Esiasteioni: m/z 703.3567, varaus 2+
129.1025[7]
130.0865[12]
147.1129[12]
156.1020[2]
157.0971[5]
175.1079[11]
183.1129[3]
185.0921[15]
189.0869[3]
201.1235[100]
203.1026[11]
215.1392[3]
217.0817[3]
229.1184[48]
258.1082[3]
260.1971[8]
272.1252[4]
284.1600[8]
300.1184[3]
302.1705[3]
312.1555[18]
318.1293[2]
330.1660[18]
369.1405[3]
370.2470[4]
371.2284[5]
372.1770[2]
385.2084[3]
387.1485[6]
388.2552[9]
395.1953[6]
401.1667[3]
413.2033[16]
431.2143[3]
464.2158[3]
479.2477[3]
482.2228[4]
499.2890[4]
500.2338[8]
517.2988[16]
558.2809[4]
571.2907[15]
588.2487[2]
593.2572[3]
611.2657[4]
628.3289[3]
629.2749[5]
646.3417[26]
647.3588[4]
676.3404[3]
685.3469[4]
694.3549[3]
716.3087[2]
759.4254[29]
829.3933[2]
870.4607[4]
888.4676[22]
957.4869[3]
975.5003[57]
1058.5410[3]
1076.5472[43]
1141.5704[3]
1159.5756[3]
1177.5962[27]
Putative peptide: DLTTSEIEEQIK
ID confidence: 0.99
Explained intensity: 87%
Residues the ladder does not order: D1-L2
What each peak is: 147.1129 (y1), 260.1971 (y2), 388.2552 (y3), 517.2988 (y4), 646.3417 (y5), 759.4254 (y6), 888.4676 (y7), 975.5003 (y8), 1076.5472 (y9), 1177.5962 (y10), 229.1184 (b2), 330.1660 (b3), 431.2143 (b4), 129.1025 (y1-H2O), 130.0865 (y1-NH3), 370.2470 (y3-H2O), 371.2284 (y3-NH3), 499.2890 (y4-H2O), 628.3289 (y5-H2O), 870.4607 (y7-H2O), 957.4869 (y8-H2O), 479.2477 (y8-H2O 2+), 1058.5410 (y9-H2O), 1159.5756 (y10-H2O), 312.1555 (b3-H2O), 413.2033 (b4-H2O), 500.2338 (b5-H2O), 629.2749 (b6-H2O), 201.1235 (a2), 302.1705 (a3), 694.3549 (prec-H2O 2+), 175.1079 (internal TT-CO), 185.0921 (internal TT-H2O), 189.0869 (internal TS), 203.1026 (internal TT), 215.1392 (internal LT), 217.0817 (internal SE), 258.1082 (internal EQ), 300.1184 (internal TSE-H2O), 318.1293 (internal TSE), 369.1405 (internal EEQ-H2O), 372.1770 (internal EIE), 387.1485 (internal EEQ)

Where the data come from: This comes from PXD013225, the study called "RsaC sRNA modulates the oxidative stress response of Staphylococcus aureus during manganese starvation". In terms of species, the sample is from Staphylococcus aureus. Recorded for this sample: material: cytoplasmic proteins; method: label-free nanoLC-MS/MS. Proteins were digested with trypsin.